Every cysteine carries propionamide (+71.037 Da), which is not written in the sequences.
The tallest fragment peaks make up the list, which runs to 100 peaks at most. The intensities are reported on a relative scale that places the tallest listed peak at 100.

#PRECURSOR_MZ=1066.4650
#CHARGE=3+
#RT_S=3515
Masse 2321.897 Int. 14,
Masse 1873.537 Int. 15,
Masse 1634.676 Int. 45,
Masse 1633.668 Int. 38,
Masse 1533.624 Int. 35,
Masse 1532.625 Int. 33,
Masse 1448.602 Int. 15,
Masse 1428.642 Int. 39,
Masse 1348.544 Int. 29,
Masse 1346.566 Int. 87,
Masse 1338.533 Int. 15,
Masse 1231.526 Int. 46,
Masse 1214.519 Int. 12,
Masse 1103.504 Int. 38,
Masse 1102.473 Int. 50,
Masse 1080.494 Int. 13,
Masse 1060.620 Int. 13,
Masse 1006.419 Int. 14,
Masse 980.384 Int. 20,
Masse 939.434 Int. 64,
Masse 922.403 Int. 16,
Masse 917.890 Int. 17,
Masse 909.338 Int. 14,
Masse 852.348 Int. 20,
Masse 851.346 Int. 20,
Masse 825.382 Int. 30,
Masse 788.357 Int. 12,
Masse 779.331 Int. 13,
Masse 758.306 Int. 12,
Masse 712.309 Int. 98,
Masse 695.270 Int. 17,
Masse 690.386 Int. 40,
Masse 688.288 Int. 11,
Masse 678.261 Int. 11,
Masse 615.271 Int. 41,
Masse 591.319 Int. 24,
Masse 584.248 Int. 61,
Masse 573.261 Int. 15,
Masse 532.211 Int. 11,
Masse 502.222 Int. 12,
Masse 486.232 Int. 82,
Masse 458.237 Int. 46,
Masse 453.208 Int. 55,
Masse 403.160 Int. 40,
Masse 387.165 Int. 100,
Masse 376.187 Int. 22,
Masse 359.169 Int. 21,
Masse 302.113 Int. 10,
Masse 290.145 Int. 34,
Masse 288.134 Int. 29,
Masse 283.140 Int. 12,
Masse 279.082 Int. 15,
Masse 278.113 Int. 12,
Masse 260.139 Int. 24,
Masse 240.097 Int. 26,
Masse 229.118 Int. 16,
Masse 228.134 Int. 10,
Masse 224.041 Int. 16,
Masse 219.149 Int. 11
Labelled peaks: 387.165: b(3), 712.309: y(5), 1346.566: y(10), 486.232: b(4), 939.434: y(7), 584.248: y(4), 453.208: y(3), 1231.526: y(9), 458.237: a(4), 1634.676: y(12)+i, 615.271: b(5), 403.160: internal-TWD, 1633.668: y(12), 1533.624: y(11)+i, 290.145: y(2), 1532.625: y(11), 825.382: y(6), 288.134: internal-TW, 240.097: b(2), 260.139: internal-TW-CO, 376.187: internal-FVE, 359.169: a(3), 917.890: b(16)-NH3(2+), 695.270: y(5)-NH3, 229.118: internal-VE, 922.403: y(7)-NH3, 1448.602: b(13)-NH3, 502.222: b(8)-H2O(2+), 1214.519: y(9)-NH3, 278.113: internal-YN, 758.306: y(11)-NH3(2+), 302.113: internal-WD, 228.134: internal-NI
Top candidate: [Gln->pyro-Glu]-QQFVEYDKNSDGAVTWDEYNIQMYDR
Confidence in the match: very high, 99%
Calculated mass: 3196.3720 Da
Intensity explained: 71%
Source protein: Reticulocalbin-2 (Rcn2, Q8BP92)
Location: 107-132
Measured neutral mass: 3196.373 Da
Residues the ladder does not order: Q1-Q2, Y6-V14, E18-Y19, D25-R26

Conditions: Organism: Mus musculus. Recorded for this sample: strain: NIH-3T3; material: fibroblast cells; treatment: retroviral transduction of ARHGAP36-LAP; time: 24 hours after transduction; medium: DMEM with 10% calf serum; extract: LAP tandem affinity purification (anti-GFP and S-protein beads), on-bead digest. The sample was digested using trypsin.